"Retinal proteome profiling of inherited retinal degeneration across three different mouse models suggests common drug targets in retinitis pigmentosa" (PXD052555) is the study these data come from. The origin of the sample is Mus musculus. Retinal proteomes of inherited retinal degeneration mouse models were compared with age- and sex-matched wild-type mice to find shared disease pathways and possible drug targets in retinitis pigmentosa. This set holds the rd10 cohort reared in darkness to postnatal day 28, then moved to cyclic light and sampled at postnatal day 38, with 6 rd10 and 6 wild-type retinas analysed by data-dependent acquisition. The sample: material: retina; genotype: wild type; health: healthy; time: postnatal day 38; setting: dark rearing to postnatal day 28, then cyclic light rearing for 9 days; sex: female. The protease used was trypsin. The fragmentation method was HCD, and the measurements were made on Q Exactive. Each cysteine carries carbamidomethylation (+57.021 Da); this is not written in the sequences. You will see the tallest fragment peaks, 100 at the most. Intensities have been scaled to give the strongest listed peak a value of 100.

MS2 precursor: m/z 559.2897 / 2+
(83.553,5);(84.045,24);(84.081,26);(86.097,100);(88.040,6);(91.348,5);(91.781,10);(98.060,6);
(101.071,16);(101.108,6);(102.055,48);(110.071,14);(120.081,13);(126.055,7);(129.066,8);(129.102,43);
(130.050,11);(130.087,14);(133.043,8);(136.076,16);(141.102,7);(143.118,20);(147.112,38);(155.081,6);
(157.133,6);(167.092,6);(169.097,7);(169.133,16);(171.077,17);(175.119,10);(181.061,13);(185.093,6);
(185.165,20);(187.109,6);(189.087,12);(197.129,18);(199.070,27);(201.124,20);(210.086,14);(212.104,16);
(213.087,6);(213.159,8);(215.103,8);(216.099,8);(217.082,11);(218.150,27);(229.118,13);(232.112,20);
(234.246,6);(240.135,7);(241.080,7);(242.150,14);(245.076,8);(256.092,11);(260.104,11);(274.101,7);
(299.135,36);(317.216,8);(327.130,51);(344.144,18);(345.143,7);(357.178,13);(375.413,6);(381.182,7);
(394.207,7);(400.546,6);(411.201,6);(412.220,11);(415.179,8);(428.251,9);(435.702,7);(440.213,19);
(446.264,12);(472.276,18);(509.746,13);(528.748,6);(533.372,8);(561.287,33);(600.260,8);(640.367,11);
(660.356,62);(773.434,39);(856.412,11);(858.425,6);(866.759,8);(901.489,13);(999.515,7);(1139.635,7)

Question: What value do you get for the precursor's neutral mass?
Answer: Result 1116.565 Da; calc: (m/z − 1.00728) × 2.

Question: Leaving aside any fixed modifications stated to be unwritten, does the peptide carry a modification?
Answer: No, none.

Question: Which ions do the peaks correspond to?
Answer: [(147.11, "y1"), (218.15, "y2"), (317.22, "y3"), (446.26, "y4"), (561.29, "y5"), (660.36, "y6"), (773.43, "y7"), (901.49, "y9"), (217.08, "b2"), (274.10, "b3"), (345.14, "b4"), (129.10, "y1-H2O"), (130.09, "y1-NH3"), (201.12, "y2-NH3"), (428.25, "y4-H2O"), (199.07, "b2-H2O"), (256.09, "b3-H2O"), (327.13, "b4-H2O"), (440.21, "b5-H2O"), (102.06, "a1"), (189.09, "a2"), (101.07, "int GA-CO"), (129.07, "int GA"), (185.17, "int LV-CO"), (187.11, "int VD-CO"), (213.16, "int LV"), (215.10, "int VD"), (216.10, "int SGA"), (229.12, "int EV"), (242.15, "int GAL"), (245.08, "int DE"), (344.14, "int VDE"), (415.18, "int DEVA"), (84.05, "immonium E-H2O"), (84.08, "immonium K-NH3"), (86.10, "immonium L/I"), (88.04, "immonium D"), (101.11, "immonium K")]

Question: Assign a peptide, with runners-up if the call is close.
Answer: ESGALVDEVAK
Match confidence: very strong, 99%

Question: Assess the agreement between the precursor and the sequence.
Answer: The error is -1.3 ppm relative to the theoretical m/z of 559.2904.

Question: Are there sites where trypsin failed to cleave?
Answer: Zero.

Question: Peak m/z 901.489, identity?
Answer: The ion y9 accounts for m/z 901.489: the last 9 residues (GALVDEVAK), charge 1+.